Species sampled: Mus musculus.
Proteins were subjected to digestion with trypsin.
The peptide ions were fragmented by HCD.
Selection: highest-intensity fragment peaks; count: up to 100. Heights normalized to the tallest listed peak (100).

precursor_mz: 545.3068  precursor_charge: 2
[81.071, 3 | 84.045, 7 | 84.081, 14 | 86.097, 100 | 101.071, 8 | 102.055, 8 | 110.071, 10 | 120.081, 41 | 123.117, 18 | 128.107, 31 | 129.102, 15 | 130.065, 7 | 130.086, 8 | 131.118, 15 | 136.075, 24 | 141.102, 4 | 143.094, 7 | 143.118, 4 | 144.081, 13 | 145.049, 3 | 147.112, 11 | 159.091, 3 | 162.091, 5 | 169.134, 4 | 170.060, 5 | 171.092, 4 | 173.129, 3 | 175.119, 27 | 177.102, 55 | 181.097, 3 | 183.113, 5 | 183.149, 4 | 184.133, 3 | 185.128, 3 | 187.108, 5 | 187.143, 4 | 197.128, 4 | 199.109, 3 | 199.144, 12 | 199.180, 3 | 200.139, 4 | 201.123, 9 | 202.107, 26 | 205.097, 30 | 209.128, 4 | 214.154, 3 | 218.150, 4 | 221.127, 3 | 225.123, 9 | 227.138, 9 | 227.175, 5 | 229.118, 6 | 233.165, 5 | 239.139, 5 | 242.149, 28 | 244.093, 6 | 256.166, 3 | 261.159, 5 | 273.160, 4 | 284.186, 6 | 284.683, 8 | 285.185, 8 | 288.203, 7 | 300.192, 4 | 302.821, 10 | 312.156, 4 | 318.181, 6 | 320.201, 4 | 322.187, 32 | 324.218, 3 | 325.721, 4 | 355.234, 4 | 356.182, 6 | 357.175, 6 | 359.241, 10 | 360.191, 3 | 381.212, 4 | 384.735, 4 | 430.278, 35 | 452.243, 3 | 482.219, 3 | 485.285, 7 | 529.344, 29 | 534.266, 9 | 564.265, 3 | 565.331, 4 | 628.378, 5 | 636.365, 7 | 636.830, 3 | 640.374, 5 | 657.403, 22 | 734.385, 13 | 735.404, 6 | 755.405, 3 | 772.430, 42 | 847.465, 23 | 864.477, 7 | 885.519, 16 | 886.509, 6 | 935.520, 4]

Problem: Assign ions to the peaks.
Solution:
mz,ion
84.045,immonium Q-NH3
86.097,immonium L/I
101.071,immonium Q
120.081,immonium F
175.119,y1
177.102,a2
185.128,internal AL
201.123,internal LD-CO
205.097,b2
229.118,internal LD
233.165,internal FL-CO
242.149,internal VAA
244.093,internal DQ
256.166,internal AAL
261.159,internal FL
288.203,y2
318.181,b3
355.234,internal VAAL
357.175,internal LDQ
359.241,y3
430.278,y4
529.344,y5
640.374,y6-NH3
657.403,y6
755.405,y7-NH3
772.430,y7
885.519,y8

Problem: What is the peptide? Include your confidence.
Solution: GFLDQVAALR (confidence 99%)

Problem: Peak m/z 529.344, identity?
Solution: m/z 529.344 is y5: the last 5 residues (VAALR), charge 1+.

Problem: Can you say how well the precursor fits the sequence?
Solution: Theoretical m/z = 545.3062, thus error = +1.1 ppm.

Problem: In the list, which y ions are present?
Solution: y1, y2, y3, y4, y5, y6, y7 and y8.